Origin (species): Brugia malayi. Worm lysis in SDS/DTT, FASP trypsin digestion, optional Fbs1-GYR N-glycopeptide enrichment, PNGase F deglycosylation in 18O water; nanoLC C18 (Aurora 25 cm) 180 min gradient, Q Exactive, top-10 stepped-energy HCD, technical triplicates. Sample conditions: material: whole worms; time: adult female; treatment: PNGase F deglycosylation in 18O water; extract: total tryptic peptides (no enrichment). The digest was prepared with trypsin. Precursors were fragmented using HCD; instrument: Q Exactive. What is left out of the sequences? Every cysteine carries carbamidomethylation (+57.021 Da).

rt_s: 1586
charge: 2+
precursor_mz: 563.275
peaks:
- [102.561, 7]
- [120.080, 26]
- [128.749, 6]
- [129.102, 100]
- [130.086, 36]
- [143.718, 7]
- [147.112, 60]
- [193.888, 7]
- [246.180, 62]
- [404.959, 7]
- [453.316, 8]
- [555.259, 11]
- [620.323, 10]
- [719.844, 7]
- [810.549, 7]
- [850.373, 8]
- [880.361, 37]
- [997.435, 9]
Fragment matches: 120.080 (immonium F), 129.102 (y1-H2O), 130.086 (y1-NH3), 147.112 (y1), 246.180 (y2), 620.323 (y6), 850.373 (y8), 880.361 (b8), 997.435 (y9)
Potential peptides:
- KFDDSTADVK	0.99
Modifications: none; Calculated mass: 1124.5350 Da; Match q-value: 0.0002; Source protein: Bm12868 (Bm12868, A0A0K0IW34); Protein positions: 72-81; Species: Brugia malayi; Residues the ladder does not order: S5-D8